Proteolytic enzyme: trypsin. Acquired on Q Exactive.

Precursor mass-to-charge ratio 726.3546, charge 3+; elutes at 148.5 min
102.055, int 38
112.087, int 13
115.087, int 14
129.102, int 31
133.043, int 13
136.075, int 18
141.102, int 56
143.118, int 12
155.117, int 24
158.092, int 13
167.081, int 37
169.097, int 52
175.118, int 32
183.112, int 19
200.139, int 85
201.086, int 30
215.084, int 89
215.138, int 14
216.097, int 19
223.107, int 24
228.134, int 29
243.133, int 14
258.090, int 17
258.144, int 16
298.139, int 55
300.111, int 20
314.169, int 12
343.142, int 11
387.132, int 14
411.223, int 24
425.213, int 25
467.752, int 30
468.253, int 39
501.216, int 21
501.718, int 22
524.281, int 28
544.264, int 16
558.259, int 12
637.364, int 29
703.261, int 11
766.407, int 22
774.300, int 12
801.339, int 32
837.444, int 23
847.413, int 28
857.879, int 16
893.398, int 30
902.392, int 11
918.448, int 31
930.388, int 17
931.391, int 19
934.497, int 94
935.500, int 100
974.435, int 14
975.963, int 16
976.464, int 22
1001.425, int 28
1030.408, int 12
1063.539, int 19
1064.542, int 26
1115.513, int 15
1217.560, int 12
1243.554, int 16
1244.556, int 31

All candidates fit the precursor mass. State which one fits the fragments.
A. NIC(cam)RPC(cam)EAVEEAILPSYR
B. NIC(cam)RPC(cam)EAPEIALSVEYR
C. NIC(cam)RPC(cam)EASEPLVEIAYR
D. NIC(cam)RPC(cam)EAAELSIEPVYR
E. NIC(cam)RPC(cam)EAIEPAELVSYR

Choice E, NIC(cam)RPC(cam)EAIEPAELVSYR.

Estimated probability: 0.99
Peak labels:
  102.055 immonium E
  112.087 immonium R-NH3
  133.043 immonium C(cam)
  136.075 immonium Y
  158.092 y1-NH3
  175.118 y1
  200.139 a2
  228.134 b2
  298.139 int. EPA
  314.169 int. EAI
  387.132 int. PC(cam)E
  411.223 int. AIEP
  425.213 y3
  467.752 y8^2
  501.216 b8^2
  501.718 b8^2 iso1
  524.281 y4
  544.264 b4
  637.364 y5
  766.407 y6
  837.444 y7
  902.392 a7
  930.388 b7
  931.391 b7 iso1
  934.497 y8
  935.500 y8 iso1
  1001.425 b8
  1063.539 y9
  1064.542 y9 iso1
  1243.554 b10